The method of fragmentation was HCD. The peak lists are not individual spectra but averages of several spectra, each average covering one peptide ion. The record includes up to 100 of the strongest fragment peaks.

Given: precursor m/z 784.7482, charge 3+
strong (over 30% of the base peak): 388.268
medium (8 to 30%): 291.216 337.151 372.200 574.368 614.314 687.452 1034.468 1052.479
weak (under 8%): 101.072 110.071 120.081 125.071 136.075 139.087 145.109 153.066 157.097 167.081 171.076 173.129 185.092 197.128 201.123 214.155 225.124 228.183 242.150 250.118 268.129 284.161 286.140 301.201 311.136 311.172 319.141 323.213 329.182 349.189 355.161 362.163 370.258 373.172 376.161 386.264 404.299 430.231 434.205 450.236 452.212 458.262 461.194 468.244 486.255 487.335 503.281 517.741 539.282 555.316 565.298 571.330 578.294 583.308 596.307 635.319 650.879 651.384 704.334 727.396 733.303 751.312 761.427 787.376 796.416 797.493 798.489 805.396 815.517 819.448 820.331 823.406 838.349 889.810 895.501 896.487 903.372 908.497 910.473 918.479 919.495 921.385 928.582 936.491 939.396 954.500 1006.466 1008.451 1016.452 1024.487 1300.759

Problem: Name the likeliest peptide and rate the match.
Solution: (itraq4)-ASS(ph)PPSSTIPSTSLQLSVPK(itraq4) [85%] / (itraq4)-AS(ph)SPPSSTIPSTSLQLSVPK(itraq4) [10%]
Localization is not certain.

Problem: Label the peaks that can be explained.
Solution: 101.072 Imm-Q | 145.109 tag ion | 157.097 internal PS-CO | 167.081 internal PS-H2O | 173.129 internal SL-CO | 185.092 internal PS | 197.128 internal VP | 201.123 internal SL | 214.155 internal LQ-CO | 242.150 internal LQ | 268.129 internal PST-H2O | 284.161 internal SVP | 286.140 internal PST | 291.216 y1+ | 311.172 internal SLQ-H2O | 329.182 internal SLQ | 370.258 y2-H2O+ | 372.200 b3-H3PO4+ | 373.172 internal PSST | 388.268 y2+ | 430.231 internal TSLQ | 486.255 internal PSSTI | 487.335 y3+ | 574.368 y4+ | 583.308 internal PPSSTI | 614.314 internal PSTSLQ | 650.879 y11++ | 651.384 y11++ isotope | 687.452 y5+ | 733.303 b6-H2O+ | 751.312 b6+ | 797.493 y6-H2O+ | 798.489 y6-NH3+ | 815.517 y6+ | 820.331 b7-H2O+ | 838.349 b7+ | 921.385 b8-H2O+ | 939.396 b8+ | 954.500 b9-H3PO4+ | 1024.487 a9+ | 1034.468 b9-H2O+ | 1052.479 b9+ | 1300.759 y11+

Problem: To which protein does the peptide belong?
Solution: Zinc finger protein 280C (Znf280c, Q6P3Y5), residues 530 to 549.

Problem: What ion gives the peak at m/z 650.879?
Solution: The peak at m/z 650.879 is y11++: the last 11 residues (PSTSLQLSVPK), charge 2+.